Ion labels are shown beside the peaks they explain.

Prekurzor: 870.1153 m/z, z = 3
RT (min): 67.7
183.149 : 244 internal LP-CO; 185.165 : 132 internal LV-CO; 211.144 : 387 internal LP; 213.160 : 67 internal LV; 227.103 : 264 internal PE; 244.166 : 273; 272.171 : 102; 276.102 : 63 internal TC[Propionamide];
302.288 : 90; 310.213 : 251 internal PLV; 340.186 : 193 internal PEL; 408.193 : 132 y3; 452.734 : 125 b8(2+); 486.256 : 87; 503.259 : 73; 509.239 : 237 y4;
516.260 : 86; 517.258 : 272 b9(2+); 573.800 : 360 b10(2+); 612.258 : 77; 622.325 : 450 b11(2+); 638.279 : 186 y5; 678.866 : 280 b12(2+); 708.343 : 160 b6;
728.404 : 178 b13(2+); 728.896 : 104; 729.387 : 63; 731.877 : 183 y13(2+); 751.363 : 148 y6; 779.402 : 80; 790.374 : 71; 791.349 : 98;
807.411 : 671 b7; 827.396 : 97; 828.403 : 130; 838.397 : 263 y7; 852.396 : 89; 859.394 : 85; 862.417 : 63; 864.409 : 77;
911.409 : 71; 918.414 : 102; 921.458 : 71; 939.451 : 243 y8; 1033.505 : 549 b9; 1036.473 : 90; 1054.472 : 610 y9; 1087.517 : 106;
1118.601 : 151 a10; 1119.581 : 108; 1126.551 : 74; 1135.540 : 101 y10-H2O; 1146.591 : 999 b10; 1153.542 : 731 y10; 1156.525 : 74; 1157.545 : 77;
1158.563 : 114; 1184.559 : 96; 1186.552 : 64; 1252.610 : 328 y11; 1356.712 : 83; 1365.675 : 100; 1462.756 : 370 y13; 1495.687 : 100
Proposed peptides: {"GHRVEEVPELPLVVDTSLETC[Propionamide]SK": "75%"}
Precursor neutral mass: 2607.324 Da

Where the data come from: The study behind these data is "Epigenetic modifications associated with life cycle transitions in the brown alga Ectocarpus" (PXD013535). Sample: Ectocarpus siliculosus. Histones acid-extracted from isolated nuclei, TCA-precipitated, separated on 14% SDS-PAGE; bands excised and digested with trypsin/LysC (or chymotrypsin, ArgC, elastase); nanoLC-MS/MS on Q Exactive HF-X or TripleTOF 6600, Mascot search. Conditions of this sample: strain: Ec32; material: histones from isolated nuclei; extract: acid-extracted histones, SDS-PAGE gel band, protease digest. Proteins were subjected to digestion with trypsin. The instrument was Q Exactive HF-X, and the fragmentation method was HCD.